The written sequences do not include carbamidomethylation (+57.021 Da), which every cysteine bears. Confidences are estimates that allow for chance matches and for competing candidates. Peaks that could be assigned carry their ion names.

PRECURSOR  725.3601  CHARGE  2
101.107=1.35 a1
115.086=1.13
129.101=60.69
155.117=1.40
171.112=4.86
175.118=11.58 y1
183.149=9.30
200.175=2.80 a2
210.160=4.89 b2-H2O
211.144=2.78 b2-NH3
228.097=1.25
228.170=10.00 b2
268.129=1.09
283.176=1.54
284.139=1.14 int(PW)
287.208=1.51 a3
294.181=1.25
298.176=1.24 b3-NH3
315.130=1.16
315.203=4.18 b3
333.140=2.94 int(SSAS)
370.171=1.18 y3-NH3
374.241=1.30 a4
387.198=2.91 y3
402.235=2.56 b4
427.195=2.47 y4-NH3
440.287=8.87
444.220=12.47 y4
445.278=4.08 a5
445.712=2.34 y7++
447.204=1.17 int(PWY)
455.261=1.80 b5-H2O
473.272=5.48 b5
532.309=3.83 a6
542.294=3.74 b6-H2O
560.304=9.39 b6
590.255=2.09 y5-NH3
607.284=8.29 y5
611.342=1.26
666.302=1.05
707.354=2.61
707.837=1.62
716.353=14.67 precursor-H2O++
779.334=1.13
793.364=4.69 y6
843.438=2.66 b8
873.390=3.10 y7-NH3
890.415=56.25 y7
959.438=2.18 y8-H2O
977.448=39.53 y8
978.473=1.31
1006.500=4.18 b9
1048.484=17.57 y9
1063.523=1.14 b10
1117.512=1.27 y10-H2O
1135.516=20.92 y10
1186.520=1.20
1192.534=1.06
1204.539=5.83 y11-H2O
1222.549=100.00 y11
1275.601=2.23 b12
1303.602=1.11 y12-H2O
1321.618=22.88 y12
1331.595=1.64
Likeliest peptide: KVSSASPWYGPDR
Estimated confidence: 0.99
Next best: nothing close
PTMs: none
Precursor error: +0.6 ppm
Cleavages seen: 11 of 12
Residues the ladder does not order: P11-D12

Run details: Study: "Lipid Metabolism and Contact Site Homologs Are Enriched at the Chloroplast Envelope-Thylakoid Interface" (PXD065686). The sample under study is from Lathyrus oleraceus. Sample details: material: chloroplast membrane fraction; extract: sucrose gradient membrane fraction, in-gel tryptic digest. The proteins were cleaved with trypsin. Instrument of acquisition: Orbitrap Eclipse.